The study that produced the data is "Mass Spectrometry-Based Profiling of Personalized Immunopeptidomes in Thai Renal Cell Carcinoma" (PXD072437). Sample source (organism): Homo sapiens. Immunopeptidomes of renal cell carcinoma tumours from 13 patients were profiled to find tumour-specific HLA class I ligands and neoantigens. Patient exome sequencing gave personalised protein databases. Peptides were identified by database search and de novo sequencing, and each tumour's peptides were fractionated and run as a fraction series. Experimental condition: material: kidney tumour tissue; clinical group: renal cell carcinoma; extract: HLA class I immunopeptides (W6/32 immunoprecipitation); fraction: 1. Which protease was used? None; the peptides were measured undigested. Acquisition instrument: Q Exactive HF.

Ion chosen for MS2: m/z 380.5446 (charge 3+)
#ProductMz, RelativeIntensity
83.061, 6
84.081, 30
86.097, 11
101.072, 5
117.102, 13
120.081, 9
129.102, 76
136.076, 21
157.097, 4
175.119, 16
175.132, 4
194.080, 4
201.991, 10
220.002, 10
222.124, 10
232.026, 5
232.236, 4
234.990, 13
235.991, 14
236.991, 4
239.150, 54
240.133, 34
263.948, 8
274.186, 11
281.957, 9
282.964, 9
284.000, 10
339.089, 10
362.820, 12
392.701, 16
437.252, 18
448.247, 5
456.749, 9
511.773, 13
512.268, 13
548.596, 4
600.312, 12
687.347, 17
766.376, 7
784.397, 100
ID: VQKPSYYVR
Est. probability: 0.99
PTMs: none
Formula: C53H82N14O14
Calculated mass: 1138.6135 Da
Mass error: -1.3 ppm
Explained intensity: 45%
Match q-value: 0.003
Peaks accounted for: y6 784.397, imm(K-NH3) 84.081, imm(Y) 136.076, y3 437.252, y5 687.347, y6²⁺ 392.701, y1 175.119, y8-NH3²⁺ 512.268, y8-H2O²⁺ 511.773, y4 600.312, y2 274.186, y7²⁺ 456.749, y6-H2O 766.376, imm(Q) 101.072